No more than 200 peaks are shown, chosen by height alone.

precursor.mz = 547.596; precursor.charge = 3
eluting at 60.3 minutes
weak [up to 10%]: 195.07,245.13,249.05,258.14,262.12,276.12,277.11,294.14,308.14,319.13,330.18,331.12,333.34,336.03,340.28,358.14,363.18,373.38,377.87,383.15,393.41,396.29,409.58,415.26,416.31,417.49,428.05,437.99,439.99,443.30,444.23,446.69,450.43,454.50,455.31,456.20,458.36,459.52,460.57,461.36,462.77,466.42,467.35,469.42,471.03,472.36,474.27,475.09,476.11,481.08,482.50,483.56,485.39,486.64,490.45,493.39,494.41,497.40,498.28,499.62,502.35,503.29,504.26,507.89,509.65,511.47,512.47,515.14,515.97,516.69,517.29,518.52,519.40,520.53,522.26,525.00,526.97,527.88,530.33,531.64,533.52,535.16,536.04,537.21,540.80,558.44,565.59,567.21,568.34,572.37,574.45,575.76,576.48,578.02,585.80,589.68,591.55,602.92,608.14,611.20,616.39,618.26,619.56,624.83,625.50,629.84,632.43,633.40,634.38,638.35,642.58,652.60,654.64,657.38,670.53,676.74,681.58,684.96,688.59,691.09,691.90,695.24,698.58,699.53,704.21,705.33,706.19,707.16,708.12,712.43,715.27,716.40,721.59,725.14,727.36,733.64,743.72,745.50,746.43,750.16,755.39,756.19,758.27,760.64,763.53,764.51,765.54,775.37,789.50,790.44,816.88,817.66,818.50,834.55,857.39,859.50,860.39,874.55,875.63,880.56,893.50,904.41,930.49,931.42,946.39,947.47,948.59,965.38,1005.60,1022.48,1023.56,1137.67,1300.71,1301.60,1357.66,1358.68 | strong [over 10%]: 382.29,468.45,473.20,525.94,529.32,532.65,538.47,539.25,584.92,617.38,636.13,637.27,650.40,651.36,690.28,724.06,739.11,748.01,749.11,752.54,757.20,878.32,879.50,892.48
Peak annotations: 262.12 y2 +DK, 650.40 y5 +RTM, 763.53 y6 +I, 382.29 y6^2+, 892.48 y7 +E, 1005.60 y8 +I, 584.92 y9^2+ +Y, 724.06 y11^2+ +YD, 752.54 y12^2+ +G, 195.07 b2 +HG, 358.14 b3 +Y, 473.20 b4 +D, 636.13 b5 +Y, 878.32 b7 +IE, 690.28 b11^2+, 748.01 b12^2+ +D, 739.11 b12-H2O^2+, 633.40 y10-H2O^2+ or y5-NH3, 474.27 b4 isotope, 637.27 b5 isotope, 879.50 b7 isotope, 893.50 y7 isotope
Candidate peptides:
1. HGYDYIEIRTMDK, 0.99
Modified residues: none
Chemical formula: C72H109N19O23S
Monoisotopic mass: 1639.7664 Da
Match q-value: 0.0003
Protein match: Inosose isomerase (iolI, P42419)
Location: 26-38
Neutral mass: 1639.766 Da

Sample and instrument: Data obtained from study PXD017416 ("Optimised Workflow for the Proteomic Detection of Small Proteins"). This one is from Bacillus subtilis subsp. subtilis str. 168. Sample conditions: strain: 168 trp+; material: cells; extract: Lys-C digest; method: LTQ Orbitrap Elite, CID. Ions fragmented via CID. Expect fragment mass errors of up to 0.5 m/z.